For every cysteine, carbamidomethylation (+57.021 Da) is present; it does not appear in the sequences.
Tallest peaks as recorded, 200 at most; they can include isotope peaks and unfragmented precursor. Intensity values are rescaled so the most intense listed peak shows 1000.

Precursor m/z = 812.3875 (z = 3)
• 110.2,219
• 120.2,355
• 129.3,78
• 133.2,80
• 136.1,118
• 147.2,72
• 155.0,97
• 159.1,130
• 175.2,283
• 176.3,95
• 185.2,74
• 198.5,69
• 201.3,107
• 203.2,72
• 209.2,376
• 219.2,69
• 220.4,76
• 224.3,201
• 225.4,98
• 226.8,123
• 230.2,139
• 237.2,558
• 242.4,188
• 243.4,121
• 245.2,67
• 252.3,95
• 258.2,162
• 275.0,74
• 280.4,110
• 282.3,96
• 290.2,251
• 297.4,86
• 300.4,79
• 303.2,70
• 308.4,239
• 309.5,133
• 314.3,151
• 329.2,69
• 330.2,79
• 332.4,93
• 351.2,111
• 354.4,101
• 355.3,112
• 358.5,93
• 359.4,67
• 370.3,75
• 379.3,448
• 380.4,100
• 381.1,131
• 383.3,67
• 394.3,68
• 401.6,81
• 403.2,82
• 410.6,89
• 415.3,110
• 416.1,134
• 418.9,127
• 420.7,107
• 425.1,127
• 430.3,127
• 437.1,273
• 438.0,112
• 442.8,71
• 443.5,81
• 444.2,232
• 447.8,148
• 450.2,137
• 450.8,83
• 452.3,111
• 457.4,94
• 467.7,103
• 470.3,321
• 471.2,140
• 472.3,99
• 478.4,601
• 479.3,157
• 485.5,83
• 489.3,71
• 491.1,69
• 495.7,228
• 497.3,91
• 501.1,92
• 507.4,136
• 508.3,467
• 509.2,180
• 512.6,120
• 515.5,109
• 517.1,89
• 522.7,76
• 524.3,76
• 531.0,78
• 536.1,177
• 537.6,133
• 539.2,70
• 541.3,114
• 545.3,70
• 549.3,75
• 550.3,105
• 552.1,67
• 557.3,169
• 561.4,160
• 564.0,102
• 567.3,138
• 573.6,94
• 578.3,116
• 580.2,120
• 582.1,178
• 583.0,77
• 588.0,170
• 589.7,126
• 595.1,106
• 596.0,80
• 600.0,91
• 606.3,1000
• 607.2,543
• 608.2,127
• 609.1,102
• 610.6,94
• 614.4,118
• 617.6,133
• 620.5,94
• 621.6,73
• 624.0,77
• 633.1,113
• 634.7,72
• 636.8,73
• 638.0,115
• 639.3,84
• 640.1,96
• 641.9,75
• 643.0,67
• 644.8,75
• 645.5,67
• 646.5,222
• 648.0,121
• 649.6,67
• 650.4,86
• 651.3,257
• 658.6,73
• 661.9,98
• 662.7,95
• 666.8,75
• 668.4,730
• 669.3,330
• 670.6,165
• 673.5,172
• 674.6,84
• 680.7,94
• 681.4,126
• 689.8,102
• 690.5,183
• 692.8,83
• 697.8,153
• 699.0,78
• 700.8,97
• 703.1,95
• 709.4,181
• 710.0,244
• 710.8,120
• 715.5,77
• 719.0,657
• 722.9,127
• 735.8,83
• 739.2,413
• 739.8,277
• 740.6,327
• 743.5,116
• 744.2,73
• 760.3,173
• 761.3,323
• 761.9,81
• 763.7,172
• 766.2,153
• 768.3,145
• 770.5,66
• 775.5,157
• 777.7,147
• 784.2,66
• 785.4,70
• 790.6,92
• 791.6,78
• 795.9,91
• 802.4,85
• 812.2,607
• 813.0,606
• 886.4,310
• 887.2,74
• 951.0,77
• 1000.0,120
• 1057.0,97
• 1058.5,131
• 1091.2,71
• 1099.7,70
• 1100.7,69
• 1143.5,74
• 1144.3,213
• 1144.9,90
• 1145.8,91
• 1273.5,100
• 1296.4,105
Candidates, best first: {"VHAAVQPGSLDSESGIFACAFDR via the M+1 peak": "85%", "something unlisted": "15%"}
PTMs: only the fixed ones
Theoretical neutral mass: 2433.1383 Da
Explained intensity: 26%
Protein: Pleiotropic regulator 1 (Plrg1, Q922V4)
Position in protein: 449-471
Species: Mus musculus
Neutral mass: 2434.141 Da (M+1 peak)
Residues the ladder does not order: V1-H2, P7-S12, S14-I16, A20-F21
Fragment ions:
- 110.2: imm(H)
- 120.2: imm(F)
- 175.2: y1
- 209.2: a2
- 237.2: b2
- 290.2: y2
- 370.3: y6²⁺
- 379.3: b4
- 380.4: b4 iso1
- 478.4: b5
- 479.3: b5 iso1
- 508.3: y4
- 509.2: y4 iso1
- 582.1: b12²⁺
- 606.3: b6
- 636.8: y11²⁺
- 646.5: b13²⁺
- 650.4: y5-H2O
- 668.4: y5
- 669.3: y5 iso1
- 739.2: y6
- 886.4: y7
- 887.2: y7 iso1
- 1099.7: y21²⁺
- 1143.5: y10

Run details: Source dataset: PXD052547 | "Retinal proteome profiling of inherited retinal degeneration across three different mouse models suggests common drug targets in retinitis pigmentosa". Material from Mus musculus was analysed. Experimental condition: material: retina; genotype: RhoP23H/WT heterozygous; health: retinitis pigmentosa model (autosomal dominant). Cleaved with trypsin. Setup: Orbitrap Fusion Lumos, HCD. Fragment m/z values are accurate only to about 0.5.